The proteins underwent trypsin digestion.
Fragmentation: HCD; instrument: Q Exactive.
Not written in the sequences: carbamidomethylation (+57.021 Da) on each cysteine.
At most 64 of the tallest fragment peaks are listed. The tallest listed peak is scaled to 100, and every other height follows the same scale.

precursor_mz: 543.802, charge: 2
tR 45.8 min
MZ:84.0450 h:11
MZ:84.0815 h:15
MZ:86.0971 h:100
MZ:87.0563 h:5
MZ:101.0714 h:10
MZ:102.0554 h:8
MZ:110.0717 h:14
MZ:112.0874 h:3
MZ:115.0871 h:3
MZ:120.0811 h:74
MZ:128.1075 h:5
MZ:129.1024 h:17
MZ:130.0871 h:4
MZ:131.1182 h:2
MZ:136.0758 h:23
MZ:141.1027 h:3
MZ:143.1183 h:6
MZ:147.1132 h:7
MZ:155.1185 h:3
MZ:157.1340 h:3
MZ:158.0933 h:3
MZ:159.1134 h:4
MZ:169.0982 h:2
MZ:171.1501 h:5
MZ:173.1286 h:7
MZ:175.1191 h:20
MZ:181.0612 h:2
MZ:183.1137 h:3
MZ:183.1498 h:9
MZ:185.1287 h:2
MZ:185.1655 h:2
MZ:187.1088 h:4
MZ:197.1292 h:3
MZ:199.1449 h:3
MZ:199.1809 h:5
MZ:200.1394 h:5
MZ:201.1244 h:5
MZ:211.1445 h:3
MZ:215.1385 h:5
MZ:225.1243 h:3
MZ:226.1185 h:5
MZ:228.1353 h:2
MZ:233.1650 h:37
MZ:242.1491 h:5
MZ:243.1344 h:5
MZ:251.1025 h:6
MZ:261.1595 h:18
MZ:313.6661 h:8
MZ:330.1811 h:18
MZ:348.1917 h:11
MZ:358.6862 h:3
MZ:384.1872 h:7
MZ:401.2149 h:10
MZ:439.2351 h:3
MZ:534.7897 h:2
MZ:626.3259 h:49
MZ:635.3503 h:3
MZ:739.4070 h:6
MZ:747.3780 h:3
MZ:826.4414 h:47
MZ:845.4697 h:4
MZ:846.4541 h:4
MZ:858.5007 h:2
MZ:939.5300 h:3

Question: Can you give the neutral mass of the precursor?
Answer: 1085.589 Da = 2 × (m/z − 1.00728).

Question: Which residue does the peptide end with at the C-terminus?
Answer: Arginine (R)

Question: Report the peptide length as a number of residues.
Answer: It contains 9 residues.

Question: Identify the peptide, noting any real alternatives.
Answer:
  FLSLPQPER [very high, 99%]

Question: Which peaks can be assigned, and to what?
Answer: y1 +R = 175.1191 | y3 +PE = 401.2149 | y5 +PQ = 626.3259 | y5++ = 313.6661 | y6 +L = 739.4070 | y7 +S = 826.4414 | y8 +L = 939.5300 | b2 +FL = 261.1595 | b3 +S = 348.1917 | y1-NH3 = 158.0933 | y3-NH3 = 384.1872 | b3-H2O = 330.1811 | a2 = 233.1650 | parent-H2O++ = 534.7897 | LS-CO internal = 173.1286 | LS-H2O internal = 183.1137 | LP-CO internal = 183.1498 | LS internal = 201.1244 | LP internal = 211.1445 | PQ internal = 226.1185 | Imm-E-H2O = 84.0450 | Imm-L/I = 86.0971 | Imm-Q = 101.0714 | Imm-E = 102.0554 | Imm-R-NH3 = 112.0874 | Imm-F = 120.0811

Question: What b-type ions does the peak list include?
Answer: b2 and b3.

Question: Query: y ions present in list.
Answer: y1, y3, y5, y6, y7 and y8.